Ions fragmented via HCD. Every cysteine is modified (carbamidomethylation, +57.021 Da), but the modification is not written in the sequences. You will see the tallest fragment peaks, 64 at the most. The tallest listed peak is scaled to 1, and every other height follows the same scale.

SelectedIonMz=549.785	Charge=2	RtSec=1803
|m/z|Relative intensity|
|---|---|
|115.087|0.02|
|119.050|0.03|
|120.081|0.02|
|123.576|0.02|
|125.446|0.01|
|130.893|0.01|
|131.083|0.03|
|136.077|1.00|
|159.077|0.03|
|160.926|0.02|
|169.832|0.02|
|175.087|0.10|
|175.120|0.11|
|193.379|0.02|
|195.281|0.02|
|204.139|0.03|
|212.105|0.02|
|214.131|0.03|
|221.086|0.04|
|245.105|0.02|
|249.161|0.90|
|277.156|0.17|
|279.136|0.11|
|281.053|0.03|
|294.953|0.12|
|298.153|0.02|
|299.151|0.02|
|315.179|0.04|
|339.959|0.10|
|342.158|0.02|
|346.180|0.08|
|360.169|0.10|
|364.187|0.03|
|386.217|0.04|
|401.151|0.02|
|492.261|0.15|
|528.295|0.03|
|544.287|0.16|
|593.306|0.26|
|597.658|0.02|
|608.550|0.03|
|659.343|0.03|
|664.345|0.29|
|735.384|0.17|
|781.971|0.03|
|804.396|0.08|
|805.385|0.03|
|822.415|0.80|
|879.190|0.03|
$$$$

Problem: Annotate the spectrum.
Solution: 131.083: internal SA-CO; 136.077: immonium Y; 159.077: internal SA; 214.131: internal GR; 249.161: a2+; 277.156: b2+; 279.136: y2+; 315.179: internal TGR; 346.180: b3-H2O+; 364.187: b3+; 386.217: internal ATGR; 492.261: y4+; 593.306: y5+; 664.345: y6+; 735.384: y7+; 804.396: y8-H2O+; 805.385: y8-NH3+; 822.415: y8+

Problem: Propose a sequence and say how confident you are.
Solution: YLSAATGRPY, 99%

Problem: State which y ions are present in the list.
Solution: y2, y4, y5, y6, y7 and y8.